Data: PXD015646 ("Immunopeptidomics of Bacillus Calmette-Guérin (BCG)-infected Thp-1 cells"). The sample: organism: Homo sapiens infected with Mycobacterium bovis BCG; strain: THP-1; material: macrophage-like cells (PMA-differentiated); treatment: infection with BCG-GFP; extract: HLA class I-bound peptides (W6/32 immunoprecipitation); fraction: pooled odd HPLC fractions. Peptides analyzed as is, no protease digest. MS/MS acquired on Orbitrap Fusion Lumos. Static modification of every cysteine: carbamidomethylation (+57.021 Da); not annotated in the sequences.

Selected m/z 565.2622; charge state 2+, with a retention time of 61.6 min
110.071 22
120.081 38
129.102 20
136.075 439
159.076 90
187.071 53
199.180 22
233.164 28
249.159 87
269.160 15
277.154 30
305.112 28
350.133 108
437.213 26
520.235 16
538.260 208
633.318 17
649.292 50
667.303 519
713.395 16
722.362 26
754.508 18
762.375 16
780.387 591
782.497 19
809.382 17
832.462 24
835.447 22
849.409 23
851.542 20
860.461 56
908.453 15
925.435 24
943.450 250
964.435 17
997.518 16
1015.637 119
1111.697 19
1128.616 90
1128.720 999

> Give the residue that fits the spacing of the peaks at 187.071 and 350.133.
gap=163.062; residue=tyrosine (Y); residue mass=163.063

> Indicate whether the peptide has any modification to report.
No modifications to list.

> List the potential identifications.
DAYLETRDF
Assignment confidence: near certain, 99%
Next best: n/a

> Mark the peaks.
120.081 imm(F); 136.075 imm(Y); 159.076 a(2); 187.071 b(2); 249.159 YL-CO internal; 277.154 YL internal; 350.133 b(3); 437.213 y(3); 538.260 y(4); 649.292 y(5)-H2O; 667.303 y(5); 762.375 y(6)-H2O; 780.387 y(6); 849.409 b(7); 925.435 y(7)-H2O; 943.450 y(7); 964.435 b(8)